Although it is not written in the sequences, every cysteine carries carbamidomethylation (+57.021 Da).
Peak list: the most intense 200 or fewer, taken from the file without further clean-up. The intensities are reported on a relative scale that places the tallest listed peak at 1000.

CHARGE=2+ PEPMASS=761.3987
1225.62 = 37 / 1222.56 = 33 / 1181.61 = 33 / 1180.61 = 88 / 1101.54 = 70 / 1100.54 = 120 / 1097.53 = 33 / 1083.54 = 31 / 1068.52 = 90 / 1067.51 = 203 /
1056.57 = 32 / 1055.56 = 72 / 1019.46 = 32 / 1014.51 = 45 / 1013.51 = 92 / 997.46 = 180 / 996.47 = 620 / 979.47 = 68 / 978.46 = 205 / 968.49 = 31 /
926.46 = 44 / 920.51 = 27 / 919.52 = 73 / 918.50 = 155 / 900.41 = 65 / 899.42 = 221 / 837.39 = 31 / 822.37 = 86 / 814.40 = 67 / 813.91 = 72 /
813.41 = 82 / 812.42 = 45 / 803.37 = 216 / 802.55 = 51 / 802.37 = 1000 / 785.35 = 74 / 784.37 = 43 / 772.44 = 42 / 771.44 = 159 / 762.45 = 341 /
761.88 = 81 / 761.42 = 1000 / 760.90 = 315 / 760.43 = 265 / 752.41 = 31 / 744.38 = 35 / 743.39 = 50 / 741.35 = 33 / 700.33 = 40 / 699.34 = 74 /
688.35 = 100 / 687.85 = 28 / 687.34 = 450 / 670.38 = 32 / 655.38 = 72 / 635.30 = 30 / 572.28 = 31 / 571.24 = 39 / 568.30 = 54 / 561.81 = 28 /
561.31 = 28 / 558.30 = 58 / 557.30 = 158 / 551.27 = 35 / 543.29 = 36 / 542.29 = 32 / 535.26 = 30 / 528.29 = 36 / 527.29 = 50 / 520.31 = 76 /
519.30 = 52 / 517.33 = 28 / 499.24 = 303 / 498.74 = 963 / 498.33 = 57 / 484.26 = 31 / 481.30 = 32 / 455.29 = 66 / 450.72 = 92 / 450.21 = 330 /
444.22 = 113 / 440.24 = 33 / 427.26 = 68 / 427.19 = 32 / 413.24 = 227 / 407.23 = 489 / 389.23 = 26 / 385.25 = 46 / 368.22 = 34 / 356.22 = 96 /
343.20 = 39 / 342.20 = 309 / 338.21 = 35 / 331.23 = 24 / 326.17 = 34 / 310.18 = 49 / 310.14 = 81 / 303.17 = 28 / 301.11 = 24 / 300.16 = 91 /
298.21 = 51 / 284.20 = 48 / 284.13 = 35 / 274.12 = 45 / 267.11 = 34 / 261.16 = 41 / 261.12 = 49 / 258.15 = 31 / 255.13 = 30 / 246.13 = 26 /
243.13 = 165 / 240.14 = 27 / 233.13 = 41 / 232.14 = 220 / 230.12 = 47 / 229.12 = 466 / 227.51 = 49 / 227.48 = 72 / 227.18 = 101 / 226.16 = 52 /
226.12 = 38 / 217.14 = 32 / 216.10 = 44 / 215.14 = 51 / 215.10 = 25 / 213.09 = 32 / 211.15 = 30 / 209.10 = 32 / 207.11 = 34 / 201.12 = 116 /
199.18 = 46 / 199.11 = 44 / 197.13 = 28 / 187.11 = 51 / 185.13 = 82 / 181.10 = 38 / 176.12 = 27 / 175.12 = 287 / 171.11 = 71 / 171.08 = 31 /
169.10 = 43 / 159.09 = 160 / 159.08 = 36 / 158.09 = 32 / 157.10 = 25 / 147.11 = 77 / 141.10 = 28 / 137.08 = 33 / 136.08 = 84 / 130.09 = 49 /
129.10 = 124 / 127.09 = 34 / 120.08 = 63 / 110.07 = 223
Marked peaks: 141.10 -> int. AP-CO; 158.09 -> y1-NH3; 169.10 -> int. AP; 175.12 -> y1; 176.12 -> y1+i; 185.13 -> int. LA; 187.11 -> int. SV; 197.13 -> int. VP; 201.12 -> a2; 213.09 -> int. PN[Deamidated]; 215.14 -> int. EI-CO; 229.12 -> b2; 230.12 -> b2+i; 243.13 -> int. EI; 298.21 -> int. ILA; 310.14 -> int. PPN[Deamidated]; 338.21 -> int. EIL-H2O; 342.20 -> b3; 343.20 -> b3+i; 356.22 -> int. EIL; 427.19 -> y4-NH3; 444.22 -> y4; 450.21 -> y9^2; 450.72 -> y9^2+i; 455.29 -> b4; 498.74 -> y10^2; 499.24 -> y10^2+i; 543.29 -> y5; 687.34 -> y7; 688.35 -> y7+i; 802.37 -> y8; 803.37 -> y8+i; 899.42 -> y9; 900.41 -> y9+i; 978.46 -> y10-H2O; 979.47 -> y10-H2O+i; 996.47 -> y10; 1067.51 -> y11; 1068.52 -> y11+i
Sequence: VEILAPPN[Deamidated]GSVPGDR
Chance of being right: 99%
PTMs: deamidation on N8
Molecular formula: C66H108N18O23
Calculated monoisotopic mass: 1520.7835 Da
Intensity explained: 45%
Backbone bonds with an ion: 10 of 14
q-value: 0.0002
From protein: Aminoacyl tRNA synthetase complex interacting multifunctional protein 1 (AIMP1, Q3ZBX5)
Neutral mass: 1520.783 Da
Order not shown by the fragments: V1-E2, G9-S10, P12-D14

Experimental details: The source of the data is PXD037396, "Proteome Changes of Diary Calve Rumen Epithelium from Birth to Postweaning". The sample material stems from Bos taurus. Sample details: strain: Holstein; material: rumen epithelium. Proteolytic enzyme: trypsin. The spectra come from Q Exactive HF, and fragmentation was by HCD.